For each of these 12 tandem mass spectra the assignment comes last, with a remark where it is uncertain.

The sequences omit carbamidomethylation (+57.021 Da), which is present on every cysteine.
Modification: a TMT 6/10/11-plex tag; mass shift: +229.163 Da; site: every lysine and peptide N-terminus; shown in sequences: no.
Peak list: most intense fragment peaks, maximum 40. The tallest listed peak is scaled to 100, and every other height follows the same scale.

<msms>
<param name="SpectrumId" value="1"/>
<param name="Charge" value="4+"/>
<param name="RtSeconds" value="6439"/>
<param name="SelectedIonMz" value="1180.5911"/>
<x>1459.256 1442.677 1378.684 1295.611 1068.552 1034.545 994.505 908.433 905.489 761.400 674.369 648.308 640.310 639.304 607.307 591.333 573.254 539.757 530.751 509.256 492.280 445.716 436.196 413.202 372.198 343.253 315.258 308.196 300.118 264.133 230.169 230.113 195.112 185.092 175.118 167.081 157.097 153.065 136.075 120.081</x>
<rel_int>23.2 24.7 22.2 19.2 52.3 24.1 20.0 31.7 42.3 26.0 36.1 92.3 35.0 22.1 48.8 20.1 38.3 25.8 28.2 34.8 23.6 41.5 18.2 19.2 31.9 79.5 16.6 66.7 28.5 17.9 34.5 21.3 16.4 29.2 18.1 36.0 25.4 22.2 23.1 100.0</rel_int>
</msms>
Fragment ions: 120.081 Imm-F, 136.075 Imm-Y, 175.118 y1, 230.169 tag ion, 300.118 int. PSD, 308.196 int. PPL, 315.258 a1, 343.253 b1, 372.198 y3-64, 413.202 int. LPSD, 436.196 y3, 492.280 int. PSPPL, 509.256 y4-64, 573.254 y4, 607.307 int. PPLPSD, 908.433 b5, 1034.545 y9-64, 1295.611 b9, 1442.677 b10
Possible sequences:
1. LWESM(diox)STQAFLPSPPLPSDILTYTELVLDDQGQLVHM(ox)NR (unlikely)
2. LW(diox)ESMSTQAFLPSPPLPSDILTYTELVLDDQGQLVHM(ox)NR (unlikely)
These differ only in where the modification sits.

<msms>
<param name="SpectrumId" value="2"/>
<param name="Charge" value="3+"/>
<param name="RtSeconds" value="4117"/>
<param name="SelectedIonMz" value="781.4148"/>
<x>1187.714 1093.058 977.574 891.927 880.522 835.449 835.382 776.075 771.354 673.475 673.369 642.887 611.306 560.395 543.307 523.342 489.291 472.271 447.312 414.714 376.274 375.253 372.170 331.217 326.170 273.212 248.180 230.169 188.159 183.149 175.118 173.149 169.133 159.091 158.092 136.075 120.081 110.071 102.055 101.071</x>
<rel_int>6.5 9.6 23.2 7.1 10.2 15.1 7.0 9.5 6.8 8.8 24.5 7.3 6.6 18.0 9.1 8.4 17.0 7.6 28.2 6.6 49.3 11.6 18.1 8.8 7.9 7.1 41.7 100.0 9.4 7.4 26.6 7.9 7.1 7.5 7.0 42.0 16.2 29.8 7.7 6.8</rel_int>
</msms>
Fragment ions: 101.071 Imm-Q, 102.055 Imm-E, 136.075 Imm-Y, 230.169 tag ion, 331.217 b1, 376.274 y1, 447.312 y2, 560.395 y3, 673.369 b4, 673.475 y4, 771.354 b10(2+), 835.382 b11(2+), 891.927 b12(2+)
Possible sequences:
1. TLNDM(diox)RQEYEQLIAK (probable)

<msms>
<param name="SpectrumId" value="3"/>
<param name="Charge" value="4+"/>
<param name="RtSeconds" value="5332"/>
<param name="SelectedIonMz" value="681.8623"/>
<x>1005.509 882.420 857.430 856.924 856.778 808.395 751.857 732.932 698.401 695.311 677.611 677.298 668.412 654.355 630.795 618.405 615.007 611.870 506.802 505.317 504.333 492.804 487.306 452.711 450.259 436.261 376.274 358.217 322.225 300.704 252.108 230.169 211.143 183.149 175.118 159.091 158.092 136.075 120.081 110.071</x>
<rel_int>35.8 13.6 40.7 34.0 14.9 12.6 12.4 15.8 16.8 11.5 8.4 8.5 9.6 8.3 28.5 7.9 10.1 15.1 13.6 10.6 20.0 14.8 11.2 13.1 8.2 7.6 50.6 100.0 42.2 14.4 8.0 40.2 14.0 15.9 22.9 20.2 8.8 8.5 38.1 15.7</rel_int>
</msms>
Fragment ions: 158.092 y1-17, 175.118 y1, 183.149 int. LP-28, 211.143 int. LP, 230.169 tag ion, 300.704 b3(2+), 358.217 b4(2+), 450.259 b6(2+), 506.802 b7(2+), 611.870 b9(2+), 668.412 b10(2+), 695.311 y12(2+), 698.401 b4-17, 732.932 b11(2+), 808.395 y14(2+), 856.924 y15(2+), 857.430 y15(2+) isotope, 1005.509 y18(2+)
Possible sequences:
1. TLRDPSLPLLELQDIM(ox)TSVSGR with a potassium ion in place of a proton (+37.956 Da) (unlocalised) (possible)

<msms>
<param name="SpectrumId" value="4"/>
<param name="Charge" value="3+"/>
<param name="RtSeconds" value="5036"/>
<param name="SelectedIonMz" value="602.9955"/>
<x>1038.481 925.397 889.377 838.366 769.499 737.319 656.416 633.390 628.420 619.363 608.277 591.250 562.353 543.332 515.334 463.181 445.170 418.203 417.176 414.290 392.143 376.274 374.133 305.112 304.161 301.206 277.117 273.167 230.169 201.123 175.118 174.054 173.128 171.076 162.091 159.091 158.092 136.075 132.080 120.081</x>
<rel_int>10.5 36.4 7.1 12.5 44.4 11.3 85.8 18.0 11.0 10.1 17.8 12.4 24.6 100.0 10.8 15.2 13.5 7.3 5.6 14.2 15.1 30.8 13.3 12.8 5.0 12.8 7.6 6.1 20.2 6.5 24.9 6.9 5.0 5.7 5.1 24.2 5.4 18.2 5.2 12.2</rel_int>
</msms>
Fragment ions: 158.092 y1-17, 159.091 Imm-W, 173.128 int. IS-28, 175.118 y1, 201.123 int. IS, 230.169 tag ion, 301.206 b1, 304.161 y2, 414.290 b2, 418.203 y3, 515.334 a3, 543.332 b3, 591.250 y4-17, 608.277 y4, 628.420 a4, 656.416 b4, 737.319 y5, 769.499 b5, 838.366 y6, 925.397 y7, 1038.481 y8
Possible sequences:
1. AIEILISTEW(kyn)NER (probable)

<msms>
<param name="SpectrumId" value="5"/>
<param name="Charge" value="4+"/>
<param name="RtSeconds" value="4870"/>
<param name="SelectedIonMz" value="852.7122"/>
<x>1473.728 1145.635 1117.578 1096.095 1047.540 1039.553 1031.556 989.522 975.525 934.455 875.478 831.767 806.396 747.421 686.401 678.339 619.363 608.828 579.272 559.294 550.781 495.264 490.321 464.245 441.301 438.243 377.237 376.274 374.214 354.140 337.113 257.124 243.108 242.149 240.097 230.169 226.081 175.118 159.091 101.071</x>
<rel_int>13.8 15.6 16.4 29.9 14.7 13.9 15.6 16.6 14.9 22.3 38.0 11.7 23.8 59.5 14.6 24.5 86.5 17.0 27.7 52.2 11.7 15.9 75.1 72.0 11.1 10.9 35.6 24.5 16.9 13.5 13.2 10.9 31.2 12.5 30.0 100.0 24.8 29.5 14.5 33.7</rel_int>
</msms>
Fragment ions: 101.071 Imm-Q, 159.091 Imm-W, 175.118 y1, 230.169 tag ion, 377.237 b1, 490.321 b2, 619.363 b3, 747.421 b4, 875.478 b5, 989.522 b6, 1117.578 b7, 1473.728 y12-17
Possible sequences:
1. FLEQQNQVLQTKWELLQ(deam)QVDTTTR at M+2 (unlikely)
2. FLEQQNQVLQTKWELLQQ(deam)VDTTTR at M+2 (unlikely)
3. FLEQQNQVLQ(deam)TKWELLQQVDTTTR at M+2 (unlikely)
4. FLEQQNQVLQTKWELLQQVDTTTR at M+3 (unlikely)
The 1 Da shift has two readings: isotope or deamidation.

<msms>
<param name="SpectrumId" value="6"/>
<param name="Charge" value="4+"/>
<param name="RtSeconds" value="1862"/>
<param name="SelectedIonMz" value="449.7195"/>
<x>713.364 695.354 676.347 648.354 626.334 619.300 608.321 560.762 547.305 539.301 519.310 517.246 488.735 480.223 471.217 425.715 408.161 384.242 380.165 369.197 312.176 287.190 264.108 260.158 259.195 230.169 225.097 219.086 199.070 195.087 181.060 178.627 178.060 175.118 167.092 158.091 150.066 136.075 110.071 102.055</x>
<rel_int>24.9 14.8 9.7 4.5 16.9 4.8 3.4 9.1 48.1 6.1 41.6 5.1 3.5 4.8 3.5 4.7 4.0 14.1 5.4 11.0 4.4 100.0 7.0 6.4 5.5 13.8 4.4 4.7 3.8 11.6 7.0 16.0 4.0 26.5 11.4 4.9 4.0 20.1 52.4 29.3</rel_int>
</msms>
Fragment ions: 102.055 Imm-E, 110.071 Imm-H, 136.075 Imm-Y, 158.091 y1-17, 167.092 int. GH-28, 175.118 y1, 195.087 int. GH, 225.097 int. HS, 230.169 tag ion, 259.195 a1, 264.108 int. S(-h2o)GH, 287.190 b1, 312.176 y2, 369.197 y3, 384.242 b2, 425.715 y8(2+), 480.223 y10-17(2+), 488.735 y10(2+), 517.246 y11(2+), 519.310 a3, 539.301 y5, 547.305 b3, 560.762 y12(2+), 608.321 y6-18, 626.334 y6, 648.354 a4, 676.347 b4, 695.354 y7-18, 713.364 y7
Possible sequences:
1. GPYESGS(-h2o)GHSSGLGHR (likely)

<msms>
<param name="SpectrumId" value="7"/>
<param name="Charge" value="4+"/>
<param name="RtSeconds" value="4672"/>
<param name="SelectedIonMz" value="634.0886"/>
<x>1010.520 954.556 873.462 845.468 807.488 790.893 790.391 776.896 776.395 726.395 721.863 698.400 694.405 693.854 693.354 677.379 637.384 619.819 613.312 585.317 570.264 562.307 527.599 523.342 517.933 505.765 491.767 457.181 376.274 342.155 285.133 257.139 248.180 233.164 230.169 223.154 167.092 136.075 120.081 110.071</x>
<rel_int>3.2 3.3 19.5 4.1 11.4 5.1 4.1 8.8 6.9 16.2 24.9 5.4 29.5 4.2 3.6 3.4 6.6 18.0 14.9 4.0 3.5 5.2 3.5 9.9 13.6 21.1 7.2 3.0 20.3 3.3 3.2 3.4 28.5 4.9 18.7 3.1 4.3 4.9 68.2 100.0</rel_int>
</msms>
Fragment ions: 110.071 Imm-H, 120.081 Imm-F, 230.169 tag ion, 257.139 int. FH-28, 285.133 int. FH, 342.155 int. FGH, 376.274 y1, 457.181 int. DFGH, 505.765 b7(2+), 523.342 y2, 562.307 b8(2+), 585.317 a4, 613.312 b4, 619.819 b9(2+), 637.384 y3, 677.379 y4-17, 693.354 b10(2+), 693.854 b10(2+) isotope, 694.405 y4, 698.400 a5, 721.863 b11(2+), 726.395 b5, 790.391 b12(2+), 790.893 b12(2+) isotope, 807.488 y5, 845.468 a6, 873.462 b6, 954.556 y6, 1010.520 b7
Possible sequences:
1. ES(-h2o)GQLFHIDFGHFLGNFK (likely)
2. E(-h2o)SGQLFHIDFGHFLGNFK (unlikely)
These differ only in where the modification sits.

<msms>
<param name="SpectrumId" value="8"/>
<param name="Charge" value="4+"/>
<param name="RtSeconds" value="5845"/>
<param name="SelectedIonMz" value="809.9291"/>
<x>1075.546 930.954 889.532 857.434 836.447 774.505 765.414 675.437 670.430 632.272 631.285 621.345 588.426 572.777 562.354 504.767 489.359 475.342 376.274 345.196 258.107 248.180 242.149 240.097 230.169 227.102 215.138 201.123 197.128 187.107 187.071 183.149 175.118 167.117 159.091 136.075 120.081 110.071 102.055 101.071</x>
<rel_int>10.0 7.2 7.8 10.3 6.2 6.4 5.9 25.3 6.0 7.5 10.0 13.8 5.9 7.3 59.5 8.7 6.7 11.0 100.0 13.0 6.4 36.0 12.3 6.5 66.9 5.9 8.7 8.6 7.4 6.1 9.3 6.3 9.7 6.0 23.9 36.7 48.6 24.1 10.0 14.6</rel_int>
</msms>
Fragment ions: 101.071 Imm-Q, 159.091 Imm-W, 230.169 tag ion, 345.196 b1, 376.274 y1, 562.354 y2, 572.777 b8(2+), 632.272 b4, 675.437 y3, 774.505 y4, 889.532 y5
Possible sequences:
1. N(deam)GDDLRQDMLTLQMIQLMDVLWK at M+1 (probable)

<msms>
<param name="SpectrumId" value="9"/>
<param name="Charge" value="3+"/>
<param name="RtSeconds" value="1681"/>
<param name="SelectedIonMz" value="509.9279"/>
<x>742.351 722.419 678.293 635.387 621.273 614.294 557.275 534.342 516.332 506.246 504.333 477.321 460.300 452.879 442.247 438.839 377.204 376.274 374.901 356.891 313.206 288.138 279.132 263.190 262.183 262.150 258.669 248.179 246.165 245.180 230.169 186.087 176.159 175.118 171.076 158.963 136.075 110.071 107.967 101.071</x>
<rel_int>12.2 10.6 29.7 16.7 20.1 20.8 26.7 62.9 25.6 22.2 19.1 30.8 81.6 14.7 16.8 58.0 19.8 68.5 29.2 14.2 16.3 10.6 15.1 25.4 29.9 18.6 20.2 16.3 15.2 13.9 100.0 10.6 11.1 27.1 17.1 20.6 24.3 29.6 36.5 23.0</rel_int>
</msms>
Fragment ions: 101.071 Imm-Q, 230.169 tag ion, 258.669 y3-18(2+), 376.274 y1, 377.204 b1, 442.247 b2-64, 477.321 y2, 506.246 b2, 516.332 y3-18, 534.342 y3, 557.275 b3-64, 614.294 b4-64, 621.273 b3, 635.387 y4, 678.293 b4, 722.419 y5, 742.351 b5-64
Possible sequences:
1. M(ox)EN(deam)GQSTGTK (confident)

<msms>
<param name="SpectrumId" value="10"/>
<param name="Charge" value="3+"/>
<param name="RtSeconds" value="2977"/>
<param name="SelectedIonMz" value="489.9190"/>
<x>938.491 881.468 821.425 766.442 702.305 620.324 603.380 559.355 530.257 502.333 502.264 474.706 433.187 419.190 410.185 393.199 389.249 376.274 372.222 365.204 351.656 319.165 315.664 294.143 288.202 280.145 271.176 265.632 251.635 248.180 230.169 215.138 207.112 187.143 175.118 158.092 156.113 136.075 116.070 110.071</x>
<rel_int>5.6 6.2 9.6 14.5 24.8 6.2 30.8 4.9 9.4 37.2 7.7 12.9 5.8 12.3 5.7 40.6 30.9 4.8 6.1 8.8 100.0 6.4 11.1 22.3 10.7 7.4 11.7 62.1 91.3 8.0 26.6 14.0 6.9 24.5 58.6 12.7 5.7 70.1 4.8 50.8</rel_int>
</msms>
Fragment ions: 110.071 Imm-H, 136.075 Imm-Y, 158.092 y1-17, 175.118 y1, 187.143 int. TL-28, 215.138 int. TL, 230.169 tag ion, 265.632 b2(2+), 271.176 y2-17, 288.202 y2, 294.143 b3(2+), 351.656 b4(2+), 365.204 a1, 372.222 y3-17, 389.249 y3, 393.199 b1, 433.187 b5(2+), 474.706 b6-18(2+), 502.264 a2, 502.333 y4, 530.257 b2, 603.380 y5, 702.305 b4, 766.442 y6, 881.468 y7, 938.491 y8
Possible sequences:
1. M(diox)HGDYTLTLR (probable)

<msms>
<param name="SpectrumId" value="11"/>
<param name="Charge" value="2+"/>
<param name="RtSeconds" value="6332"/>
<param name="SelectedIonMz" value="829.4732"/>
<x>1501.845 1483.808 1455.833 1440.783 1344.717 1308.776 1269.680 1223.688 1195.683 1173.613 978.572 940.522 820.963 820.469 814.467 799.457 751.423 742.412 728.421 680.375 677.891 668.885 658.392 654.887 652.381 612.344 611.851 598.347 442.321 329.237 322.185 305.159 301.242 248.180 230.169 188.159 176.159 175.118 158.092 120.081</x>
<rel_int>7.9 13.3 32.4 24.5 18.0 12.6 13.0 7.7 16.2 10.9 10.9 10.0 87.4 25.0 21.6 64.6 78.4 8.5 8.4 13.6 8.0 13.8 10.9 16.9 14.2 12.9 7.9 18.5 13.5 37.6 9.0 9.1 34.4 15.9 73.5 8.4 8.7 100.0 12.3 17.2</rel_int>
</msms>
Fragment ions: 120.081 Imm-F, 158.092 y1-17, 175.118 y1, 230.169 tag ion, 301.242 a1, 305.159 y2-17, 322.185 y2, 329.237 b1, 442.321 b2, 652.381 a4, 680.375 b4, 820.469 precursor-18(2+), 820.963 precursor-17(2+), 940.522 b6, 978.572 y8, 1195.683 a9, 1223.688 b9
Possible sequences:
1. VLSEIFSPVLFR, carrying a sodium ion in place of a proton (+21.982 Da) at an undetermined site (probable)

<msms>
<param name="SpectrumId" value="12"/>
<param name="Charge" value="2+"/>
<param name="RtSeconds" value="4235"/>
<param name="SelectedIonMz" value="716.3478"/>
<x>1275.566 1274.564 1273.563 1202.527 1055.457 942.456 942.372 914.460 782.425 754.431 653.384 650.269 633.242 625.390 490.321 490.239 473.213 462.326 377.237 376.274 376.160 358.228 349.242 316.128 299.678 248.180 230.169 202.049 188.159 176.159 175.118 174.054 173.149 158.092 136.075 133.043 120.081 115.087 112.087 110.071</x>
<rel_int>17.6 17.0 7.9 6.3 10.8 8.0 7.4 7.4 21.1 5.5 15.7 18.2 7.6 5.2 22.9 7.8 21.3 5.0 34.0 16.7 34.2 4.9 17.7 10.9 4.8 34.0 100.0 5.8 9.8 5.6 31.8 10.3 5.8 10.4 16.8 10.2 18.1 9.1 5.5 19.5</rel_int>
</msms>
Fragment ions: 112.087 Imm-R-17, 120.081 Imm-F, 133.043 Imm-C(cam), 136.075 Imm-Y, 158.092 y1-17, 175.118 y1, 230.169 tag ion, 316.128 int. PW(diox), 349.242 a1, 376.160 y2-17, 377.237 b1, 462.326 a2, 473.213 y3-17, 490.239 y3, 490.321 b2, 625.390 a3, 633.242 y4-17, 650.269 y4, 653.384 b3, 754.431 a4, 782.425 b4, 914.460 a5, 942.372 y6, 942.456 b5, 1055.457 y7
Possible sequences:
1. FLYECPW(diox)R (probable)

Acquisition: The sample was obtained from Mus musculus. Affinity purification of biotin-tagged PI3K p110δ from primary mouse CD4+ T cells, compared with control purifications from BirA-only mice, identifies the p110δ interactome. Purifications from unstimulated and TCR-stimulated cells were compared, and the interactome of naïve CD4+ T cells was compared with that of IL-2-expanded T cell blasts. Three independent experiments were TMT10plex-labelled and pooled. The sample: material: CD4+ T cell blasts; extract: streptavidin affinity purification; mixed: p110δ-AviTag vs control pull-down, unstimulated vs TCR-stimulated. Proteins were digested with trypsin. The instrument in this experiment was Q Exactive Plus; ions were fragmented by HCD.